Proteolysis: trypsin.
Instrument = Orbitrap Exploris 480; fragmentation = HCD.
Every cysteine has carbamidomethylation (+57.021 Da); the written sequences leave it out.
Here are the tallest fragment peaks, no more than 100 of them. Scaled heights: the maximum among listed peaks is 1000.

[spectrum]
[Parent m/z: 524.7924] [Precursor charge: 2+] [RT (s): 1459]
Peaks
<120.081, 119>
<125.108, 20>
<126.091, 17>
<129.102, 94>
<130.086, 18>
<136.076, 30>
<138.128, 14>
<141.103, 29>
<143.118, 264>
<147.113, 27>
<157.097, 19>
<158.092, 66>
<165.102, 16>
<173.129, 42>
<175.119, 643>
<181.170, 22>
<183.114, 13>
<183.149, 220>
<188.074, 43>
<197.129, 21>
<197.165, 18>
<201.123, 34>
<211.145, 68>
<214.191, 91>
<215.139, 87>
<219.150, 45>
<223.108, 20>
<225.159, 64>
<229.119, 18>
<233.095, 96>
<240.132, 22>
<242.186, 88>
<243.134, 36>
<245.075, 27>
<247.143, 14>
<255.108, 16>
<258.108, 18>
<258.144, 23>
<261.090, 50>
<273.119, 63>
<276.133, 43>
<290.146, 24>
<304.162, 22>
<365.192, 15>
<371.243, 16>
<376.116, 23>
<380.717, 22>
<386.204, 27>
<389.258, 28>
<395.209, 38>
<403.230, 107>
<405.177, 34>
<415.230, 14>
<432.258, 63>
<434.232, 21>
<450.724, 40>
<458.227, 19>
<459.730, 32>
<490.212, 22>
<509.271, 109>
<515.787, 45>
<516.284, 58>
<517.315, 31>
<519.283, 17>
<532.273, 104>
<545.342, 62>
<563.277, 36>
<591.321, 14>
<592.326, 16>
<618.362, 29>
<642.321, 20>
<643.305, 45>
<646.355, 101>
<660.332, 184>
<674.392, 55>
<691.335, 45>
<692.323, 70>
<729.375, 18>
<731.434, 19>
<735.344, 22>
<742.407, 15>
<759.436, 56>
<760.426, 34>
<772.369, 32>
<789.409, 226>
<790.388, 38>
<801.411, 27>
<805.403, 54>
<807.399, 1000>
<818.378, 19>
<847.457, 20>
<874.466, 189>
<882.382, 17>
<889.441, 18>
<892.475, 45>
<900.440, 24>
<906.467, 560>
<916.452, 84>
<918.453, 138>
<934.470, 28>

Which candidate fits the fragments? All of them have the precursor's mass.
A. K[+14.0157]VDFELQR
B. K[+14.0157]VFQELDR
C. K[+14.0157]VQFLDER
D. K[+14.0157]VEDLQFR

B, K[+14.0157]VFQELDR. Matched b and y ions stand at 5 for A, 13 for B, 8 for C and 5 for D.

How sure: probable, 90%
Assignments:
807.399: y6
175.119: y1
906.467: y7
874.466: b7
660.332: y5
120.081: imm. F
403.230: y3
532.273: y4
646.355: b5
214.191: a2
242.186: b2
215.139: internal EL-CO
158.092: y1-NH3
225.159: b2-NH3
273.119: y2-NH3
516.284: parent-NH3²⁺
759.436: b6
515.787: parent-H2O²⁺
219.150: internal VF-CO
643.305: y5-NH3
276.133: internal FQ
243.134: internal EL
405.177: internal FQE
201.123: internal LD-CO
517.315: b4
618.362: a5
389.258: b3
386.204: y3-NH3
290.146: y2
642.321: y5-H2O
258.108: internal QE
229.119: internal LD
889.441: y7-NH3
371.243: b3-H2O
742.407: b6-NH3
247.143: internal VF